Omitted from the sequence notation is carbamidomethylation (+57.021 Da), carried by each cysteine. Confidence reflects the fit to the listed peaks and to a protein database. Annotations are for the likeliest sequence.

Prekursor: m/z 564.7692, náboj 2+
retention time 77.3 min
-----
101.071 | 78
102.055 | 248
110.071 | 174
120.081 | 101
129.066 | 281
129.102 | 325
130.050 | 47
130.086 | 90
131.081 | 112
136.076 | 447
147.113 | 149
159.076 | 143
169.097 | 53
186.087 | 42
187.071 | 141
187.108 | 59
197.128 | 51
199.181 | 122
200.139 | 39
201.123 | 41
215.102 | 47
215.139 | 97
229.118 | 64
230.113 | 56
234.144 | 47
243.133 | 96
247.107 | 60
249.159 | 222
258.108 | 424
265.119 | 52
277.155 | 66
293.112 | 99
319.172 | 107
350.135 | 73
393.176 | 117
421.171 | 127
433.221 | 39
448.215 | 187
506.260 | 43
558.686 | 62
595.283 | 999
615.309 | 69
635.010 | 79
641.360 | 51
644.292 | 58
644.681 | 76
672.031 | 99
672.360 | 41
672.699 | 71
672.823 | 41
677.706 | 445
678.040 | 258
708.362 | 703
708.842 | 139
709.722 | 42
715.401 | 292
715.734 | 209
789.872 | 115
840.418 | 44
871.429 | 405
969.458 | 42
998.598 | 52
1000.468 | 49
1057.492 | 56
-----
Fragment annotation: a2 = 101.071; immonium E = 102.055; immonium F = 120.081; b2 = 129.066; immonium Y = 136.076; int(GE-CO) = 159.076; int(GE) = 187.071; a3 = 230.113; int(YI-CO) = 249.159; b3 = 258.108; int(EY-CO) = 265.119; int(YI) = 277.155; int(EY) = 293.112; y3 = 319.172; int(GEY) = 350.135; a4 = 393.176; b4 = 421.171; int(FER) = 433.221; y4 = 448.215; y5 = 595.283; y6 = 708.362; y7 = 871.429; y8 = 1000.468; y9 = 1057.492
Peptide: AGEYIFERGS 0.99
Modified residues: none
Formula: C50H73N13O17
Calculated monoisotopic mass: 1127.5247 Da
Mass error: -0.8 ppm
Explained intensity: 56%
Bond coverage: 7 of 9
Protein: Methylmalonate-semialdehyde/malonate-semialdehyde dehydrogenase [acylating], mitochondrial (ALDH6A1, Q02252)
Organism: Homo sapiens
Neutral mass: 1127.524 Da
Specificity: one end was not made by the enzyme
Order taken from the database: R8-S10

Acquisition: Species of origin: Homo sapiens. The sample: material: brain; extract: sarkosyl-insoluble fraction; method: label-free LC-MS/MS, Q Exactive Plus. The proteins were cleaved with trypsin. Fragmentation was carried out by HCD.